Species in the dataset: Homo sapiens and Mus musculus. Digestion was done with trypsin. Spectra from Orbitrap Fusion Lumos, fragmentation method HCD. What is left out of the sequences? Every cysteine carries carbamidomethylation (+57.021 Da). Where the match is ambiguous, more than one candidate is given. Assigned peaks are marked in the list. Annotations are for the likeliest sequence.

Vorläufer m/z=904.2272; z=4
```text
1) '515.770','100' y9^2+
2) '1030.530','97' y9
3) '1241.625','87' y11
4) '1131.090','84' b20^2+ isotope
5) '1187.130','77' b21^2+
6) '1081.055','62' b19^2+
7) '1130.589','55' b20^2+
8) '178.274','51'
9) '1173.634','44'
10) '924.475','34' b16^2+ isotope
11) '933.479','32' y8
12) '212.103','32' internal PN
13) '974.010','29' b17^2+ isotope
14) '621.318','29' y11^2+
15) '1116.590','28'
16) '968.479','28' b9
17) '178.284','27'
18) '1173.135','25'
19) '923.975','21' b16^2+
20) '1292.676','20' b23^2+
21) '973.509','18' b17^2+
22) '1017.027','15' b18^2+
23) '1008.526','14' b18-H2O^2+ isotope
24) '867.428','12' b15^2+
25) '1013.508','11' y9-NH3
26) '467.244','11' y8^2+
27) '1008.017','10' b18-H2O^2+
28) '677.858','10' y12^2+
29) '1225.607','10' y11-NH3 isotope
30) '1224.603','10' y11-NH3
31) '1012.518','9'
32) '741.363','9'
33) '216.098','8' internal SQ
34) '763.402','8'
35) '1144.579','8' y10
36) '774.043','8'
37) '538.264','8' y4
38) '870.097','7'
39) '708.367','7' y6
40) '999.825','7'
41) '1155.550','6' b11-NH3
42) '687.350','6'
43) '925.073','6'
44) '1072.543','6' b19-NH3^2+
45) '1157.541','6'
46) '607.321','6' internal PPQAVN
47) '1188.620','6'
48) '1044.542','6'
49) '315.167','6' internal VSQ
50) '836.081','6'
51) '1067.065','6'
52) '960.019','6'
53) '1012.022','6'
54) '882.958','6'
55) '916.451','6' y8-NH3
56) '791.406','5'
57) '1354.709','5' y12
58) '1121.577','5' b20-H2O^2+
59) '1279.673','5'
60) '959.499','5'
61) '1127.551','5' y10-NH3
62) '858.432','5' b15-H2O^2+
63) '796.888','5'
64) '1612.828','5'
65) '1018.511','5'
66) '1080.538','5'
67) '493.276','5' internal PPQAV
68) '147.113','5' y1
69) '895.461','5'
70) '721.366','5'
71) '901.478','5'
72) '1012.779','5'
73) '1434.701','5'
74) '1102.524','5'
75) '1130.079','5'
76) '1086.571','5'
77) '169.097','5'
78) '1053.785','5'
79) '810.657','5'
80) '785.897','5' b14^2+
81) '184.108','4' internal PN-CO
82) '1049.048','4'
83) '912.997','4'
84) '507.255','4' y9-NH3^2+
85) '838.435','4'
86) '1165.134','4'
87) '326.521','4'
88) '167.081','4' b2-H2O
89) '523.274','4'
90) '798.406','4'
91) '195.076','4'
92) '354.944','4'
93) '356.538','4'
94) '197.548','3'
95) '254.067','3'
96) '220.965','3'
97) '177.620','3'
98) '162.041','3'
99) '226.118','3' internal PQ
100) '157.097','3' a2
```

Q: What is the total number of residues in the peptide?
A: Its length is 32 residues.

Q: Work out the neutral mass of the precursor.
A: 3612.880 Da, i.e. (m/z − 1.00728) × 4.

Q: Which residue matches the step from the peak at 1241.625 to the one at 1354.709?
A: Observed 113.084, residue mass 113.084, matched to leucine or isoleucine (L/I).

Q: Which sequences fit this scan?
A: SPRSPQLSDFGLERYIVSQVLPNPPQAVNNYK
Probability correct: 99%

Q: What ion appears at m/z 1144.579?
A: The ion observed at m/z 1144.579 is y10. It represents the last 10 residues (NPPQAVNNYK), charge 1+.

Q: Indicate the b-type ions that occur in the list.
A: b9, b14, b15, b16, b17, b18, b19, b20, b21 and b23.

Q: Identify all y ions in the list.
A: y1, y4, y6, y8, y9, y10, y11 and y12.